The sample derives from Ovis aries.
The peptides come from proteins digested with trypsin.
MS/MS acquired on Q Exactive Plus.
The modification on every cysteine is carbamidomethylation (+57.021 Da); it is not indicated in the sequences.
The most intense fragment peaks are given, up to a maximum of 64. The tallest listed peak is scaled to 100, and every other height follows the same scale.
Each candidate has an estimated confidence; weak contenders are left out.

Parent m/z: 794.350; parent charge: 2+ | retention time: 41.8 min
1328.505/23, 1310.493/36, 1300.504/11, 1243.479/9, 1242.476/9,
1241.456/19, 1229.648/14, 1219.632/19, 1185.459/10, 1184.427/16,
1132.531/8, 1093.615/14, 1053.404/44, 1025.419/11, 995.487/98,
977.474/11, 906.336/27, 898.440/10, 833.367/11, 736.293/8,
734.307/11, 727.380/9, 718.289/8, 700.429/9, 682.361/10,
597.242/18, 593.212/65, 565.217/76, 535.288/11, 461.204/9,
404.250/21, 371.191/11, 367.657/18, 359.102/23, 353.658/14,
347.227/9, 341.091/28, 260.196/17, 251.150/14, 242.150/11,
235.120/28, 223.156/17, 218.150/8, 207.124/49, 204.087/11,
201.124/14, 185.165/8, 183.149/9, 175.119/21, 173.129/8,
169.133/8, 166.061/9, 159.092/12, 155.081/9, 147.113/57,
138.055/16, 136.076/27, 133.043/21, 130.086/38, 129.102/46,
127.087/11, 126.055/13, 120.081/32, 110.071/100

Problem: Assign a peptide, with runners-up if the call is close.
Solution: (pyro)-QSCPHPSEFMGSIK
Certainty: 99%
Competing matches: none

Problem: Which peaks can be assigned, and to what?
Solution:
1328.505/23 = b12, 1310.493/36 = b12-H2O, 1300.504/11 = a12, 1243.479/9 = n/a, 1242.476/9 = n/a,
1241.456/19 = b11, 1229.648/14 = n/a, 1219.632/19 = n/a, 1185.459/10 = n/a, 1184.427/16 = b10,
1132.531/8 = y10, 1093.615/14 = n/a, 1053.404/44 = b9, 1025.419/11 = a9, 995.487/98 = y9,
977.474/11 = y9-H2O, 906.336/27 = b8, 898.440/10 = y8, 833.367/11 = n/a, 736.293/8 = n/a,
734.307/11 = n/a, 727.380/9 = n/a, 718.289/8 = n/a, 700.429/9 = n/a, 682.361/10 = y6,
597.242/18 = n/a, 593.212/65 = b5, 565.217/76 = a5, 535.288/11 = y5, 461.204/9 = int. PSEF,
404.250/21 = y4, 371.191/11 = n/a, 367.657/18 = n/a, 359.102/23 = b3, 353.658/14 = n/a,
347.227/9 = y3, 341.091/28 = b3-H2O, 260.196/17 = y2, 251.150/14 = n/a, 242.150/11 = n/a,
235.120/28 = int. PH, 223.156/17 = n/a, 218.150/8 = n/a, 207.124/49 = int. PH-CO, 204.087/11 = n/a,
201.124/14 = int. SI, 185.165/8 = n/a, 183.149/9 = n/a, 175.119/21 = n/a, 173.129/8 = int. SI-CO,
169.133/8 = n/a, 166.061/9 = n/a, 159.092/12 = n/a, 155.081/9 = n/a, 147.113/57 = y1,
138.055/16 = n/a, 136.076/27 = n/a, 133.043/21 = imm. C(cam), 130.086/38 = y1-NH3, 129.102/46 = y1-H2O,
127.087/11 = n/a, 126.055/13 = n/a, 120.081/32 = imm. F, 110.071/100 = imm. H

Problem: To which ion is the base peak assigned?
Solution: At m/z 110.071 the ion is imm. H, which denotes the immonium ion of histidine.

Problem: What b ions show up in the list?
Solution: b3, b5, b8, b9, b10, b11 and b12.

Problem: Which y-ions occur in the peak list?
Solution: y1, y2, y3, y4, y5, y6, y8, y9 and y10.

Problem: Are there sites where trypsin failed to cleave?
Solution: Missed sites: 0.